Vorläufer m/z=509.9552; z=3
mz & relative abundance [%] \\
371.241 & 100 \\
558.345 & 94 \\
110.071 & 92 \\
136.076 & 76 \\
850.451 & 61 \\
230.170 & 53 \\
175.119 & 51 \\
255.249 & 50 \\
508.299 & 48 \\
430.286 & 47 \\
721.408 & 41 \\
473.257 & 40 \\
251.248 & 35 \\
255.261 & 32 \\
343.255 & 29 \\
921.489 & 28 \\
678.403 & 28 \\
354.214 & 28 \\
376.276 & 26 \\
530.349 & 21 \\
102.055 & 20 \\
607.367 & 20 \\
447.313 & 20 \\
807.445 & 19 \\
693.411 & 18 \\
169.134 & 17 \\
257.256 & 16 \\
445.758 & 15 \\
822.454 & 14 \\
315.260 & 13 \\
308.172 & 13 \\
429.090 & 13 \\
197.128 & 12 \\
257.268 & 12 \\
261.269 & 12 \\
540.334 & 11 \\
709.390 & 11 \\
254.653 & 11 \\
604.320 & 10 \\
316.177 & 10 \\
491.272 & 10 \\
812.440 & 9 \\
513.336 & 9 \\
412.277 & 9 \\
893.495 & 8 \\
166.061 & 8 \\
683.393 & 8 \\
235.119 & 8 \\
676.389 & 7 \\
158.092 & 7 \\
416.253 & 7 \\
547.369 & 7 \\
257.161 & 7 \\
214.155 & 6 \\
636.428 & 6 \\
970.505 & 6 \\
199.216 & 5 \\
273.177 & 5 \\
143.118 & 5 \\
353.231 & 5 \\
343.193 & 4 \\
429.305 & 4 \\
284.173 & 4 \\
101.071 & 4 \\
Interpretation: [TMT6plex]-ISQYEAVHPVR
Probability: 99%
Formula: C66[13C]4H111N18[15N]O19
Bonds covered: 9 of 10
Protein match: Malonyl-CoA decarboxylase, mitochondrial (A0A3Q2GGW0)
Protein positions: 218-228
Residues whose order the peaks leave open: P9-V10
Annotated peaks: 175.119 [y1], 371.241 [y3], 508.299 [y4], 254.653 [y4(2+)], 607.367 [y5], 678.403 [y6], 807.445 [y7], 970.505 [y8], 343.255 [b1], 430.286 [b2], 558.345 [b3], 721.408 [b4], 850.451 [b5], 921.489 [b6], 158.092 [y1-NH3], 257.161 [y2-NH3], 353.231 [y3-H2O], 354.214 [y3-NH3], 491.272 [y4-NH3], 412.277 [b2-H2O], 540.334 [b3-H2O], 315.260 [a1], 530.349 [a3], 693.411 [a4], 822.454 [a5], 893.495 [a6], 169.134 [int PV-CO], 197.128 [int PV], 235.119 [int HP], 308.172 [int AVH], 101.071 [immonium Q], 102.055 [immonium E], 110.071 [immonium H], 136.076 [immonium Y], 230.170 [tag ion]

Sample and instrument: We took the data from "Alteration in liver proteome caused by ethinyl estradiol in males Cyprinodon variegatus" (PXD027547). Sample origin: Cyprinodon variegatus. Conditions of this sample: run type: fraction series; material: liver; sex: male; TMT mix: 5 ethinyl estradiol 100 ng/L pools and 5 solvent control (DMSO) pools; time: 7 days exposure. Proteolytic enzyme: trypsin. The instrument was LTQ Orbitrap Elite.